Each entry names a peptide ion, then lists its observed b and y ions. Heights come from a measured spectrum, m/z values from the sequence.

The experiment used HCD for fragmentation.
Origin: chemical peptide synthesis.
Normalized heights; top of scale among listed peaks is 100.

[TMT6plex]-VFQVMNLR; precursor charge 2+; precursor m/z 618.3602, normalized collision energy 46
175.119,100(y1+) 288.203,16(y2+) 329.239,64(b1+) 402.246,9(y3+)
476.307,59(b2+) 533.286,10(y4+) 632.355,9(y5+) 703.434,43(b4+)
760.413,6(y6+) 834.474,11(b5+) 907.482,17(y7+) 948.517,4(b6+)

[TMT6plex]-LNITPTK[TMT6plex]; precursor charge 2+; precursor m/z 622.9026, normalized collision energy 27
343.254,60(b1+) 376.276,20(y1+) 457.297,36(b2+) 477.323,3(y2+)
570.381,48(b3+) 574.376,100(y3+) 671.429,68(b4+) 675.424,67(y4+)
788.508,15(y5+) 869.529,5(b6+) 902.551,35(y6+)

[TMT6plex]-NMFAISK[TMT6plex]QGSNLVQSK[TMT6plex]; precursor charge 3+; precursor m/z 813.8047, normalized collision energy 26
344.213,27(b1+) 376.276,50(y1+) 463.308,39(y2+) 475.254,28(b2+)
591.366,65(y3+) 622.322,23(b3+) 625.870,39(b7++) 689.899,56(b8++)
690.435,58(y4+) 693.359,23(b4+) 718.410,20(b9++) 761.926,39(b10++)
773.969,20(y10++) 803.519,21(y5+) 806.443,32(b5+) 817.486,64(y11++)
818.948,58(b11++) 874.028,24(y12++) 875.490,70(b12++) 893.475,9(b6+)
909.546,47(y13++) 917.562,18(y6+) 925.024,100(b13++) 983.080,54(y14++)
989.053,38(b14++) 1004.594,9(y7+) 1032.569,26(b15++) 1048.601,27(y15++)
1061.615,23(y8+) 1189.674,13(y9+)

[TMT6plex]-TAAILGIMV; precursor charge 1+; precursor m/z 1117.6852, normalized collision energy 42
249.127,1(y2+) 331.218,28(b1+) 402.255,66(b2+) 473.292,100(b3+)
586.376,28(b4+) 699.460,10(b5+) 756.482,9(b6+)

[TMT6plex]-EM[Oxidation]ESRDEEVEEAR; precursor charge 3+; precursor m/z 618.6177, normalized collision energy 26
175.119,3(y1+) 246.156,47(y2+) 359.213,1(b1+) 375.199,5(y3+)
439.716,4(b5++) 497.229,8(b6++) 561.750,5(b7++) 603.310,2(y5+)
610.281,73(y10++) 626.272,6(b8++) 635.291,20(b3+) 675.806,2(b9++)
732.352,2(y6+) 740.327,13(b10++) 748.320,3(y12++) 804.848,100(b11++)
840.367,8(b12++) 861.395,2(y7+) 976.422,2(y8+)

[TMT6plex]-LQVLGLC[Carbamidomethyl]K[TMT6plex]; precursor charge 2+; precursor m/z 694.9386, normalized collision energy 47
343.254,65(b1+) 376.276,21(y1+) 471.313,100(b2+) 536.306,26(y2+)
570.381,32(b3+) 649.390,7(y3+) 683.465,13(b4+) 706.412,20(y4+)
740.487,16(b5+) 819.496,12(y5+) 853.571,3(b6+) 918.564,4(y6+)
1046.623,2(y7+)